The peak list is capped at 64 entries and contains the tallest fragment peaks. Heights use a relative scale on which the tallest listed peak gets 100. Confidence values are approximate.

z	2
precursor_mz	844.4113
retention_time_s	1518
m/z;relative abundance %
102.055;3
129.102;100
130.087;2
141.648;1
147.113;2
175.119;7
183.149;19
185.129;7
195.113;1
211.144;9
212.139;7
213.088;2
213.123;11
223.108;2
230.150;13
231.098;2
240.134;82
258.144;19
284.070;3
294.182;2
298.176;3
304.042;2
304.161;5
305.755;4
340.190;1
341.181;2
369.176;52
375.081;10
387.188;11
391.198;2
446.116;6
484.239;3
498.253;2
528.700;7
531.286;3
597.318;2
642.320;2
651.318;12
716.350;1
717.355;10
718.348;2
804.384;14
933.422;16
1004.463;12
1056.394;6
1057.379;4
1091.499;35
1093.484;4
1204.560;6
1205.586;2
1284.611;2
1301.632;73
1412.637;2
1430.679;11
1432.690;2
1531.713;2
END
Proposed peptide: (+57.02)-VTEPISAESGEQVER 85% / none of these 15%
Calculated monoisotopic mass: 1686.8061 Da; Intensity explained: 85%; Cleavages seen: 12 of 14; Organism: Homo sapiens; Observed mass: 1686.808 Da
Interpreted peaks: 175.119 = y1 +R, 304.161 = y2 +E, 531.286 = y4 +QV, 717.355 = y6 +GE, 804.384 = y7 +S, 933.422 = y8 +E, 1004.463 = y9 +A, 1091.499 = y10 +S, 1204.560 = y11 +I, 1301.632 = y12 +P, 651.318 = y12++, 1430.679 = y13 +E, 1531.713 = y14 +T, 258.144 = b2 +(+57.02)-VT, 387.188 = b3 +E, 484.239 = b4 +P, 597.318 = b5 +I, 642.320 = y5-H2O, 1284.611 = y12-NH3, 240.134 = b2-H2O, 369.176 = b3-H2O, 129.102 = a1, 230.150 = a2, 183.149 = PI-CO internal, 211.144 = PI internal, 213.088 = TE-H2O internal, 231.098 = TE internal, 298.176 = PIS internal, 498.253 = PISAE internal, 102.055 = imm. E

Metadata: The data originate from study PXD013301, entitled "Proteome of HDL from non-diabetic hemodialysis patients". The sample analysed here came from Homo sapiens. Experimental condition: material: HDL from plasma; clinical group: hemodialysis, non-diabetic. Digestion protease: trypsin. The spectra were recorded on Q Exactive.